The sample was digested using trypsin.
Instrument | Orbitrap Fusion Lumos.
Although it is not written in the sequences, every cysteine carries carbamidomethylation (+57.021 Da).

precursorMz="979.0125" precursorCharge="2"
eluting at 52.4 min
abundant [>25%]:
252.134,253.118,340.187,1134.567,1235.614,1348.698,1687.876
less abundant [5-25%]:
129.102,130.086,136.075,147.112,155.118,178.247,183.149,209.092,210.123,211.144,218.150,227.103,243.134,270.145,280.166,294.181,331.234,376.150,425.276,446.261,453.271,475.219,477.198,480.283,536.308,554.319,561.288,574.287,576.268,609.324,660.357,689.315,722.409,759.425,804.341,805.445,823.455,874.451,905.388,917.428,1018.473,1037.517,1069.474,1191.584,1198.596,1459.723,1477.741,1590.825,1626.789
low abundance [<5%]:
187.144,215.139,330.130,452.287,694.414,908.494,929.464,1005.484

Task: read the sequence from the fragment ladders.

Charge 2+ and m/z 979.0125 put the neutral mass of the precursor at 1956.010 Da.

y series, C-terminal end first, starting from the mass of water plus a proton (19.018):
y1 147.112: +128.094 = K
y2 218.150: +71.038 = A
y3 331.234: +113.084 = L/I
y4 446.261: +115.027 = D
y5 561.288: +115.027 = D
y6 660.357: +99.069 = V
y7 759.425: +99.068 = V
y8 874.451: +115.026 = D
y9 1037.517: +163.066 = Y
y10 1134.567: +97.050 = P
y11 1235.614: +101.047 = T
y12 1348.698: +113.084 = L/I
y13 1477.741: +129.043 = E
y14 1590.825: +113.084 = L/I
y15 1687.876: +97.051 = P
Step from the final y ion to the whole peptide (MH+): 269.14 = a gap of unknown composition

Reading from the N-terminal end, the b series starts at a proton (1.007):
b? 270.145: +269.138 = a gap of unknown composition
b? 480.283: +210.138 = possibly L/I + P (order not shown)
b? 609.324: +129.041 = E
b? 722.409: +113.085 = L/I
b? 823.455: +101.046 = T
b? 1198.596: +375.141 = a gap of unknown composition
b? 1626.789: +428.193 = a gap of unknown composition
Mass difference, last b ion to MH+ minus H2O: 312.22 = tentatively R + R

These steps get as far as [269.138]PLELTPYDVVDDLAK, leaving the gaps open. Any L could be I.

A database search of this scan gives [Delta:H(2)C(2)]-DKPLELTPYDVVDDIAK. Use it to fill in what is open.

The gap of 269.138 is [Delta:H(2)C(2)]-DK, calculated 269.138.
Its calculated mass is 1956.009 Da, and the precursor gives 1956.010.

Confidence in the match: very likely
Labelled peaks: 147.112 -> y1+, 218.150 -> y2+, 331.234 -> y3+, 446.261 -> y4+, 561.288 -> y5+, 660.357 -> y6+, 759.425 -> y7+, 874.451 -> y8+, 1037.517 -> y9+, 1134.567 -> y10+, 1235.614 -> y11+, 1348.698 -> y12+, 1477.741 -> y13+, 1590.825 -> y14+, 1687.876 -> y15+, 908.494 -> y16++, 270.145 -> b2+, 480.283 -> b4+, 609.324 -> b5+, 722.409 -> b6+, 823.455 -> b7+, 1198.596 -> b10+, 1626.789 -> b14+, 129.102 -> y1-H2O+, 130.086 -> y1-NH3+, 1459.723 -> y13-H2O+, 252.134 -> b2-H2O+, 253.118 -> b2-NH3+, 805.445 -> b7-H2O+, 452.287 -> a4+, 694.414 -> a6+, 183.149 -> internal PL-CO, 187.144 -> internal LT-CO, 211.144 -> internal PL, 215.139 -> internal LT, 243.134 -> internal LE, 330.130 -> internal VDD, 340.187 -> internal PLE, 376.150 -> internal PYD, 453.271 -> internal PLEL, 475.219 -> internal PYDV, 477.198 -> internal TPYD, 554.319 -> internal PLELT, 574.287 -> internal PYDVV, 689.315 -> internal PYDVVD, 136.075 -> immonium Y